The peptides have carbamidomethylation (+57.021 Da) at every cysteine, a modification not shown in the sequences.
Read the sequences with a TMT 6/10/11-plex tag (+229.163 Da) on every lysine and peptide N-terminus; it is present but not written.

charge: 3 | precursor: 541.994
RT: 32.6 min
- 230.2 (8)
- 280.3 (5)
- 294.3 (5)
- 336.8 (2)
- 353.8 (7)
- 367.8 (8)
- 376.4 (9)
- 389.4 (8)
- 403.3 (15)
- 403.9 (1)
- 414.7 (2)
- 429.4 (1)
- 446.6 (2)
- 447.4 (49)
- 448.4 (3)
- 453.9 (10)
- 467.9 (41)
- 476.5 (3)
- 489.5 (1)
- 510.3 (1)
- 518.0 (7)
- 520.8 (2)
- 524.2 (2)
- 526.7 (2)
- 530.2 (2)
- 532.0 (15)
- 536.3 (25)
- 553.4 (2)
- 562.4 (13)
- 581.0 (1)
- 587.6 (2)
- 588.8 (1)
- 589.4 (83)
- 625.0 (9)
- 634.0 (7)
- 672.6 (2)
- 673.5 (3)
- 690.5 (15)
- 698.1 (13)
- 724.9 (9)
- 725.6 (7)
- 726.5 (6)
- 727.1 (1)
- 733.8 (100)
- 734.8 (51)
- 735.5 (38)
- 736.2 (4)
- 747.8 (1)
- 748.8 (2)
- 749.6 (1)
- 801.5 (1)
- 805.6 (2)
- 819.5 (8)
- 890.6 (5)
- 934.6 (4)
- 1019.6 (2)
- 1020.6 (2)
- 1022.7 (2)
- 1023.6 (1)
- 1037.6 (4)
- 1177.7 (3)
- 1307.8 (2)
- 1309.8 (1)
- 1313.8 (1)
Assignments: y1 at 376.4, y2 at 447.4, y3 at 562.4, y4 at 690.5, y5 at 819.5, y6 at 890.6, y7 at 1037.6, b1 at 587.6, b1++ at 294.3, b2++ at 367.8, b3 at 805.6, b3++ at 403.3, b4 at 934.6, b4++ at 467.9, b5++ at 532.0, b6 at 1177.7, b6++ at 589.4, b7++ at 625.0, y4-NH3 at 673.5, y4-H2O++ at 336.8, y7-H2O at 1019.6, p-H2O+++ at 536.3, y2 isotope at 448.4
Possible identities:
1. KFAEQDAK - 99%
Mods: only the fixed ones
Elemental formula: C65[13C]12H125N14[15N]3O20
Theoretical neutral mass: 1622.9600 Da
Intensity explained: 50%
Bonds covered: 7 of 7
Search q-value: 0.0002
Measured neutral mass: 1622.960 Da
Order taken from the database: none

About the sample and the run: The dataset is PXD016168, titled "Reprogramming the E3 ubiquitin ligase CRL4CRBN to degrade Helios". The biological material was derived from Homo sapiens. Recorded for this sample: run type: fraction series; strain: Jurkat; material: cells; health: T-cell acute lymphoblastic leukemia cell line; time: 4 hours; tmt channels: vehicle (DMSO) x3, ALV1 1 µM, ALV2 1 µM; fraction: 15. The protein sample was treated with trypsin for digestion. The fragmentation method was CID, and the measurements were made on Orbitrap Fusion Lumos. MS2 resolution: low (0.5 m/z tolerance).